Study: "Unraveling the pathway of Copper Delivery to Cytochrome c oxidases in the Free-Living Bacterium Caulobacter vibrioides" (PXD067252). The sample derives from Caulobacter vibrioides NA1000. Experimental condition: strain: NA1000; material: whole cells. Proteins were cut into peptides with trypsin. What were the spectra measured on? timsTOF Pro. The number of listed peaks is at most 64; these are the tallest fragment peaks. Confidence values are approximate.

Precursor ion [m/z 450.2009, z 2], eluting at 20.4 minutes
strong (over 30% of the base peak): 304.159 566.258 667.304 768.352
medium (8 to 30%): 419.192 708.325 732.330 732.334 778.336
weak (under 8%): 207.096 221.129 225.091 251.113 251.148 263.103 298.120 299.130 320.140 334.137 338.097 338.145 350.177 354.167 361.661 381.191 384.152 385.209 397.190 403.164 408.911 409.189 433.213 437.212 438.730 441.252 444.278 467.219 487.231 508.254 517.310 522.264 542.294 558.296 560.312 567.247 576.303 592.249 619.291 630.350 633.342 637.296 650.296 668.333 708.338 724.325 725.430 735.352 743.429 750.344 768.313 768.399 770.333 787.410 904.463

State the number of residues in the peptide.
Number of residues: 7.

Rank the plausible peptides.
1. MTTFDER [99%]

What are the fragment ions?
263.103 int FD | 304.159 y2 | 334.137 b3 | 419.192 y3 | 566.258 y4 | 667.304 y5 | 750.344 y6-H2O | 768.352 y6

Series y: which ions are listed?
y2, y3, y4, y5 and y6.